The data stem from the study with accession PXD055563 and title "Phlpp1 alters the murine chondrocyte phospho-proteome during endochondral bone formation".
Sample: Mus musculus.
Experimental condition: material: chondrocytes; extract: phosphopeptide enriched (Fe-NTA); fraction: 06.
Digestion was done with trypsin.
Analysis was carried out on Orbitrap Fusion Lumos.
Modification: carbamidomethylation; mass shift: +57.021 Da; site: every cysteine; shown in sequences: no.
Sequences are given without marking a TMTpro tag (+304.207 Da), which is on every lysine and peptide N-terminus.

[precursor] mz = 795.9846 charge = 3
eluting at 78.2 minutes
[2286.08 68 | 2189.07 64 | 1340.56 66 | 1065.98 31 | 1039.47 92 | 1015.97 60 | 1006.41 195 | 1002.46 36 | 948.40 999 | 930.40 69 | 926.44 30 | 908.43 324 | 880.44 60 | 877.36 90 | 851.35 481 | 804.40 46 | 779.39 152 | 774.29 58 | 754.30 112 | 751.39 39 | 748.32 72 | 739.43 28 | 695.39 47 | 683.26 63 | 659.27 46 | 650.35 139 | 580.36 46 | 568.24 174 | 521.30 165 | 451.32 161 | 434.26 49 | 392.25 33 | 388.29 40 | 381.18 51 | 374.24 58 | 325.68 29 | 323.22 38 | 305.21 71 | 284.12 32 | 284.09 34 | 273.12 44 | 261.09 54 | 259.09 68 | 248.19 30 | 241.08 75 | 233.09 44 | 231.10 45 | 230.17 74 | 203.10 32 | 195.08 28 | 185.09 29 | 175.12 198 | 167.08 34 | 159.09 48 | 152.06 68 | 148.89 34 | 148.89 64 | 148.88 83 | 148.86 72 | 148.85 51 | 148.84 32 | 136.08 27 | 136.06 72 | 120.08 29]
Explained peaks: immonium F (120.08); immonium Y (136.08); y1 (175.12); int. EE-28 (231.10); int. EM-28 (233.09); int. EE-18 (241.08); int. EE (259.09); int. EM (261.09); y2-17 (273.12); int. PAD (284.12); tag ion (305.21); int. DPPA (381.18); b2-98 (521.30); y4 (568.24); b3-98 (650.35); int. PPADYD (659.27); y5 (683.26); b3 (748.32); y6 (754.30); b4-98 (779.39); y7 (851.35); b4 (877.36); b5-98 (908.43); y8-18 (930.40); y8 (948.40); b5 (1006.41); b6-98 (1039.47); b9-98 (1340.56)
Proposed peptide: S[Phospho]FEEEMEGDPPADYDDR
How sure: firm, 99%
Close rivals: nothing close
Molecular formula: C91[13C]7H142N21[15N]2O42PS
Calculated monoisotopic mass: 2384.9317 Da
Error: +0.1 ppm
Matched intensity: 69%
Bonds covered: 9 of 16
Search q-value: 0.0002
Protein match: Exostosin-like 3 (Extl3, Q9WVL6)
Position in protein: 361-377
Protein's organism: Mus musculus
Order taken from the database: S1-E3, M6-D9, Y14-D16